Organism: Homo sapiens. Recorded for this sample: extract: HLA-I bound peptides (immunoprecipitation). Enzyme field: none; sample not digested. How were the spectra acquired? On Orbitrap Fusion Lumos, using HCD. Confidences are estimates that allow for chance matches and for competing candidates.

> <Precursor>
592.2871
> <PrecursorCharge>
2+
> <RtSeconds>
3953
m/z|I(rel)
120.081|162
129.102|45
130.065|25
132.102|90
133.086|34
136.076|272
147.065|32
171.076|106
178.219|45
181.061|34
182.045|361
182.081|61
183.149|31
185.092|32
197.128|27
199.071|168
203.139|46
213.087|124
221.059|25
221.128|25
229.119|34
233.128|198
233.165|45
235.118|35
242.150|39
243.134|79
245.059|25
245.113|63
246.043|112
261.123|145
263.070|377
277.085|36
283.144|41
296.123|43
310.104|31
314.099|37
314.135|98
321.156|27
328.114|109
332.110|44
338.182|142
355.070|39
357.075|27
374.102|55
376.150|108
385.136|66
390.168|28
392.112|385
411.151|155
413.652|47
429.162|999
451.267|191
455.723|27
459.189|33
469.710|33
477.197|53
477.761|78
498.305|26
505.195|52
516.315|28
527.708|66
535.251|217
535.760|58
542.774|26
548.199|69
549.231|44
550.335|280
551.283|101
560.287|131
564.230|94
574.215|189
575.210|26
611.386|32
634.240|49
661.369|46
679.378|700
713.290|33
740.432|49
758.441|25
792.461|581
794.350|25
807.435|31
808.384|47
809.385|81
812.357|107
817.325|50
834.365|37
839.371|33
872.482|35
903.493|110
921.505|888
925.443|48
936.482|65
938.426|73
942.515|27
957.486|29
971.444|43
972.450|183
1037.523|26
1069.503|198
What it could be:
1. DM(+15.99)ELEVLRY (confidence 99%)
PTMs: oxidation on M2; Calculated monoisotopic mass: 1182.5591 Da; Source protein: Xaa-Pro dipeptidase (PEPD, P12955); Protein positions: 189-197; Neutral mass: 1182.560 Da
Fragment matches: 921.505 = y7, 679.378 = y5, 792.461 = y6, 392.112 = b3, 263.070 = b2, 550.335 = y4, 136.076 = imm. Y, 451.267 = y3, 199.071 = b2-CH4SO, 338.182 = y2, 560.287 = precursor-CH4SO^2, 903.493 = y7-H2O, 328.114 = b3-CH4SO, 182.081 = y1, 374.102 = b3-H2O, 505.195 = b4, 634.240 = b5, 661.369 = y5-H2O, 390.168 = internal M(+15.99)EL, 321.156 = y2-NH3, 498.305 = internal EVLR, 245.059 = b2-H2O